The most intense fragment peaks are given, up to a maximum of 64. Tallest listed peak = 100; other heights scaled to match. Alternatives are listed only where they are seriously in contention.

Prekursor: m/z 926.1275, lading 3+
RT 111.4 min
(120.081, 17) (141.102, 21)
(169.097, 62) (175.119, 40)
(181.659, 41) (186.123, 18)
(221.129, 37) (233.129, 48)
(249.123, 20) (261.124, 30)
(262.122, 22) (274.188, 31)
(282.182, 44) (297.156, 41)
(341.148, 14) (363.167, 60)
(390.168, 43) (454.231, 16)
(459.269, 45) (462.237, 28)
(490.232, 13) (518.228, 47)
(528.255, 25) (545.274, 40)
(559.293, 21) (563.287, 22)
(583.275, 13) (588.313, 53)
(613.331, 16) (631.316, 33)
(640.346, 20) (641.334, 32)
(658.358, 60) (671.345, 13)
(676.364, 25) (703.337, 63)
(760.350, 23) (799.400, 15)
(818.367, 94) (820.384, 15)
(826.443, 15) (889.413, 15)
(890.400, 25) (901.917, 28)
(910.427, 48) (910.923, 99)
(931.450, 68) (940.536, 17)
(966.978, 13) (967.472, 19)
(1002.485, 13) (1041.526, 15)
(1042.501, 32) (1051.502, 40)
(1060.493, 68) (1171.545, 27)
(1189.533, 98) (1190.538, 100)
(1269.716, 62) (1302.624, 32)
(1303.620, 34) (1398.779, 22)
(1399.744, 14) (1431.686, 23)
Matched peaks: 175.12 y1; 274.19 y2; 459.27 y4; 588.31 y5; 703.34 y6; 818.37 y7; 931.45 y8; 1060.49 y9; 1189.53 y10; 1302.62 y11; 910.43 y15 2+; 966.98 y16 2+; 1002.49 y17 2+; 249.12 b2; 363.17 b3; 462.24 b4; 563.29 b5; 676.36 b6; 1171.55 y10-H2O; 901.92 y15-NH3 2+; 1042.50 y18-NH3 2+; 545.27 b5-H2O; 658.36 b6-H2O; 826.44 b8-H2O; 221.13 a2; 141.10 internal-PA-CO; 169.10 internal-PA; 233.13 internal-PY-CO; 261.12 internal-PY; 262.12 internal-FN; 282.18 internal-IPA; 390.17 internal-PYE; 518.23 internal-PYEQ; 671.35 internal-PAIPYE; 760.35 internal-PYEQLE; 120.08 imm F; 910.92 y15 2+ isotope; 967.47 y16 2+ isotope; 1190.54 y10 isotope; 1303.62 y11 isotope
Sequences that fit:
* TFNVTIPAIPYEQLEELDDEGQVR, almost certain, 99%
Modified residues: none; Theoretical neutral mass: 2775.3603 Da; Bonds covered: 18 of 23; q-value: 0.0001; Protein match: Polyketide synthase Pks13 (pks13, I6X8D2); Location: 1589-1612; Species: Mycobacterium tuberculosis; Neutral mass: 2775.361 Da

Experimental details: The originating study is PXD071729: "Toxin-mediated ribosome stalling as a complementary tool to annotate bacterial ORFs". Origin (species): Mycobacterium tuberculosis H37Rv. Protease used: trypsin. Measured on Orbitrap Eclipse.